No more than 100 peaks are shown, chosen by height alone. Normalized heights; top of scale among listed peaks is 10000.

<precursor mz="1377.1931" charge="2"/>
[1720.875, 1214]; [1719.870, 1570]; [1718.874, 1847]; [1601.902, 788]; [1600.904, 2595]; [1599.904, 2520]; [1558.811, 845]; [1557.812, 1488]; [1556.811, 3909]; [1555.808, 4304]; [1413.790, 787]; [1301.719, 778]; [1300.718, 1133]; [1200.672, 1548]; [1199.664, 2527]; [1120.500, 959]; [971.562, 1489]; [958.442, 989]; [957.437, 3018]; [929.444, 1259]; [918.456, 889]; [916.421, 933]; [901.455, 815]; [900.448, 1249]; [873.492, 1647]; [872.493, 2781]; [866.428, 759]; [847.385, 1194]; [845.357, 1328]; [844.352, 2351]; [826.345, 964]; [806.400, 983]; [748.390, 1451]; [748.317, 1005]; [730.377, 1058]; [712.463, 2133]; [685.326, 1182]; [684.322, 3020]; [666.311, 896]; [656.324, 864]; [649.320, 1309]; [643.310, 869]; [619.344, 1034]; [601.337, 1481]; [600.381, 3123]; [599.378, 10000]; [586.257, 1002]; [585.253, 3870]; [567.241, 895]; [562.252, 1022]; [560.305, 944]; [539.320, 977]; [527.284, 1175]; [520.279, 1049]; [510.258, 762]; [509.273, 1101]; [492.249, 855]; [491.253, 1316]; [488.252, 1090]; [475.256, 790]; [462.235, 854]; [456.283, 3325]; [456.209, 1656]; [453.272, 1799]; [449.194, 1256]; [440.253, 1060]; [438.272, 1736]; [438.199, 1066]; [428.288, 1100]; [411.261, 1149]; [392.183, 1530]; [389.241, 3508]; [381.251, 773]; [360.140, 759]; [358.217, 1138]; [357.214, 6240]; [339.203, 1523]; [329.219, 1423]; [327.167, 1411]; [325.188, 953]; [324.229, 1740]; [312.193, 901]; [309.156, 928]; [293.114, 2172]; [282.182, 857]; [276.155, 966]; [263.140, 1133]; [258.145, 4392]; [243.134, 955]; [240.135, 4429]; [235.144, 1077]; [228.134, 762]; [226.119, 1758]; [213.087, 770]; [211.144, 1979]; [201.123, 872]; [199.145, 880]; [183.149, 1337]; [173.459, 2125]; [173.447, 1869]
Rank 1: GSIVVYESTVYPGATEEVC(cam)LPILEK
Match probability: 0.90
Next best: none
Molecular formula: C124H197N27O41S
Precursor mass error: -6.0 ppm
Peak annotations:
| m/z | ion |
|---|---|
| 226.119 | internal PGA |
| 240.135 | b(3)-H2O |
| 258.145 | b(3) |
| 276.155 | y(2) |
| 324.229 | internal LPI |
| 327.167 | internal PGAT |
| 329.219 | a(4) |
| 339.203 | b(4)-H2O |
| 357.214 | b(4) |
| 358.217 | b(4) isotope |
| 360.140 | internal TEE |
| 389.241 | y(3) |
| 392.183 | internal VYE |
| 428.288 | a(5) |
| 438.272 | b(5)-H2O |
| 453.272 | internal PILE |
| 456.209 | internal PGATE |
| 456.283 | b(5) |
| 491.253 | internal VVYE |
| 585.253 | internal PGATEE |
| 586.257 | internal PGATEE isotope |
| 599.378 | y(5) |
| 600.381 | y(5) isotope |
| 601.337 | b(6)-H2O |
| 619.344 | b(6) |
| 712.463 | y(6) |
| 730.377 | b(7)-H2O |
| 748.390 | b(7) |
| 872.493 | y(7) |
| 873.492 | y(7) isotope |
| 918.456 | b(9)-H2O |
| 971.562 | y(8) |
| 1555.808 | y(14) |
| 1556.811 | y(14) isotope |
| 1557.812 | y(14) 2nd isotope |
| 1558.811 | y(14) 3rd isotope |
| 1718.874 | y(15) |
| 1719.870 | y(15) isotope |
| 1720.875 | y(15) 2nd isotope |

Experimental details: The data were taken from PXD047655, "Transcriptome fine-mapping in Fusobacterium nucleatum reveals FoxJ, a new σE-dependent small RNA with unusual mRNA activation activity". Derived from Fusobacterium nucleatum subsp. nucleatum ATCC 23726. The sample: strain: ATCC 23726; material: cells; genome: NZ_CP028109.1. Proteins were cut into peptides with trypsin. Spectra from Orbitrap Fusion, fragmentation method HCD.